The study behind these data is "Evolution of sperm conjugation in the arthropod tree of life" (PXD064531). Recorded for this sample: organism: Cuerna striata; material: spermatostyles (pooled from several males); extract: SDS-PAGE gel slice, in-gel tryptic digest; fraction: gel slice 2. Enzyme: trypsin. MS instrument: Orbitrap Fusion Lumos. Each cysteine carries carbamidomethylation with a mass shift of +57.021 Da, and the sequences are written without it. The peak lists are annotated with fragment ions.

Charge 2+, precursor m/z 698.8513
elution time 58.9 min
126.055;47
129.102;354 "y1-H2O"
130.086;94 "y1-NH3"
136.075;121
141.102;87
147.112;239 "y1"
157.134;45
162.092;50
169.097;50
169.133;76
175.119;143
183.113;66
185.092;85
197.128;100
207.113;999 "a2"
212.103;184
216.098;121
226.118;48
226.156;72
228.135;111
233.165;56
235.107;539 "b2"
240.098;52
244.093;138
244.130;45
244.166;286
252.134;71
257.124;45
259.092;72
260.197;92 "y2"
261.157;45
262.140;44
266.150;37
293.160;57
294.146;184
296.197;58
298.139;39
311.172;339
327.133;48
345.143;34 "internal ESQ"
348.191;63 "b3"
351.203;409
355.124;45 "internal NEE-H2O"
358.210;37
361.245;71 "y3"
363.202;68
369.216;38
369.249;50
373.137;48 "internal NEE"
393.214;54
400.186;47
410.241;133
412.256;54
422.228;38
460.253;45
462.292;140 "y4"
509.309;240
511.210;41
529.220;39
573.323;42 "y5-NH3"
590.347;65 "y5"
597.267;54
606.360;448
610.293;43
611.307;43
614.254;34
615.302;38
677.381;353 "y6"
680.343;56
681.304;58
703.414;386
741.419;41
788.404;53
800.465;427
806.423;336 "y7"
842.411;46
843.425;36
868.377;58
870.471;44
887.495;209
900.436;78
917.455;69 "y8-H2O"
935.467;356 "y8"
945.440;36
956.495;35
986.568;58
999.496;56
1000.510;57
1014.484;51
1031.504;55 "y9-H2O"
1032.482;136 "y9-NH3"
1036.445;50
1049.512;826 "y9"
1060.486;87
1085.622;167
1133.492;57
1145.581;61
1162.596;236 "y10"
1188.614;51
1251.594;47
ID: SFINEESQTTLK (confidence 99%)
Modified residues: none
Elemental formula: C60H97N15O23
Monoisotopic mass: 1395.6882 Da
Mass error: -0.1 ppm
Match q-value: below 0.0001
Protein match: Tetratricopeptide repeat protein 18 (g.25159, A0A1B6GW01)
Protein positions: 346-357
Measured neutral mass: 1395.688 Da
Order not fixed by the main ion series: S1-F2
Probable second peptide in the scan: NPVVVSPPPPPAPK (2+, m/z 698.40): 212.103 b2; 244.166 y2; 311.172 b3; 410.241 b4; 412.256 y4; 509.309 b5; 606.360 y6; 703.414 y7; 800.465 y8; 887.495 b9; 986.568 y10